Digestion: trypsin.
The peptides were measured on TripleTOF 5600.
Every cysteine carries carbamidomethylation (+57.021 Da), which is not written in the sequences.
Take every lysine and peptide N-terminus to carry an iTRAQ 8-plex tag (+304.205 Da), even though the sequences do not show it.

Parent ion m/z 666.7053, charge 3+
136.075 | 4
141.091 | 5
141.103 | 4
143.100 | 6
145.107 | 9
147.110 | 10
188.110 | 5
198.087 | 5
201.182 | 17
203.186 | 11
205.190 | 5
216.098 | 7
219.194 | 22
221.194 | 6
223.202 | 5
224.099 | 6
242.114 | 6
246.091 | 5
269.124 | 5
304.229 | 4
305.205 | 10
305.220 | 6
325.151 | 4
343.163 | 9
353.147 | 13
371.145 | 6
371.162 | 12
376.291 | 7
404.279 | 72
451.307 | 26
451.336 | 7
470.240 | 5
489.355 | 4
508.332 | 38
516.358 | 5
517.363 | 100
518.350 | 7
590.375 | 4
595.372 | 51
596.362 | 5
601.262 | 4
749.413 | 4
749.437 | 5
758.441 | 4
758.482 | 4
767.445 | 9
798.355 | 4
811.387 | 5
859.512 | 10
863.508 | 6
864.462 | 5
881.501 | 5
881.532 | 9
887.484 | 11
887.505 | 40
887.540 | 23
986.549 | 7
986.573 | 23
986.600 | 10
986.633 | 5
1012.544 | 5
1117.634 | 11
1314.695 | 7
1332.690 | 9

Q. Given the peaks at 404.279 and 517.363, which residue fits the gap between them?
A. The two peaks differ by 113.084; this matches leucine or isoleucine (L/I), residue mass 113.084.

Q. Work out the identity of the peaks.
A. internal-NT-H2O 198.087; internal-NT 216.098; internal-PGS 242.114; internal-MN 246.091; a_1 376.291; b_1 404.279; y_2 508.332; b_2 517.363; y_3 595.372; internal-PGSEVM 601.262; y_5-H2O 749.437; b_5 758.482; y_5 767.445; a_6 859.512; y_6-NH3 864.462; y_6 881.501; b_6 887.505; b_7 986.573; y_7 1012.544; b_8 1117.634; b_10-H2O 1314.695; b_10 1332.690

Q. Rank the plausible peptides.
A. VIPGSEVMNTASGK
Est. probability: 99%